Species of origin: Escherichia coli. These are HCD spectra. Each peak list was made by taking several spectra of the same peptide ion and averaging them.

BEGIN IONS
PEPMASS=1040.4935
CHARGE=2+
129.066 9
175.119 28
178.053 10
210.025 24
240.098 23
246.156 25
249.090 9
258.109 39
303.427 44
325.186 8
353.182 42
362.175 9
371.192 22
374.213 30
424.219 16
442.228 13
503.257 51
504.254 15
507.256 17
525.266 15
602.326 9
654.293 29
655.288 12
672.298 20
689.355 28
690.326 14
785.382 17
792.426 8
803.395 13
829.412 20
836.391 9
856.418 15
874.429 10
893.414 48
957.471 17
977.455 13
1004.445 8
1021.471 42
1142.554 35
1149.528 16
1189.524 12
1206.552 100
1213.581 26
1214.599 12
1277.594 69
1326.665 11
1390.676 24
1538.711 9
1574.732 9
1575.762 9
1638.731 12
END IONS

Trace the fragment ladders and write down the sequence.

Charge 2+ and m/z 1040.4935 put the neutral mass of the precursor at 2078.972 Da.

y ladder as read from the C-terminus, with water plus a proton (19.018) as the base:
y1 175.119: +156.101 = R
y2 246.156: +71.037 = A
y3 374.213: +128.057 = Q
y4 503.257: +129.044 = E
y5 602.326: +99.069 = V
y6 689.355: +87.029 = S
y7 836.391: +147.036 = M(+15.99)
y8 893.414: +57.023 = G
y9 1021.471: +128.057 = Q
y10 1149.528: +128.057 = Q
y11 1206.552: +57.024 = G
y12 1277.594: +71.042 = A
y13 1390.676: +113.082 = L/I
Mass difference, last y ion to MH+: 689.30 = a gap (residues unknown)

b-ion ladder, read starting at the N-terminus, from a single proton (1.007):
b2 258.109: +257.102 = possibly A + W, or E + Q
b3 371.192: +113.083 = L/I
b4 442.228: +71.036 = A
b? 803.395: +361.167 = a gap (residues unknown)
b? 874.429: +71.034 = A

The complement of y 1390.676 lies 248.08 from b 442.228: possibly M(+15.99) + T

So far the sequence reads (257.102 Da)LA(248.08 Da)LAGQQGM[Oxidation]SVEQAR, with masses in place of the unread parts. Read L as L or I.

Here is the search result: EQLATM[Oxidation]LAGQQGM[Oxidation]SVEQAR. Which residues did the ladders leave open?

257.102 Da is EQ, whose residues add up to 257.101.
248.08 Da is TM[Oxidation], whose residues add up to 248.083.
The peptide's calculated mass is 2078.972 Da.

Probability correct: 99%
Peak labels:
y11: 1206.552
y12: 1277.594
y4: 503.257
y8: 893.414
b3-H2O: 353.182
y9: 1021.471
b2: 258.109
y11-CH4SO: 1142.554
y3: 374.213
y6: 689.355
y1: 175.119
y12-CH4SO: 1213.581
y2: 246.156
y13: 1390.676
b2-H2O: 240.098
b3: 371.192
b6-H2O: 672.298
y8-CH4SO: 829.412
y9-CH4SO: 957.471
b7-H2O: 785.382
y10: 1149.528
b4-H2O: 424.219
b8-H2O: 856.418
b5-H2O: 525.266
y4+i: 504.254
b7: 803.395
b4: 442.228
y11-NH3: 1189.524
y12-CH4SO+i: 1214.599
y13-CH4SO: 1326.665
b8: 874.429
y7: 836.391
y5: 602.326
int. TM[Oxidation]: 249.090
int. AG: 129.066
int. TM[Oxidation]L: 362.175
y9-NH3: 1004.445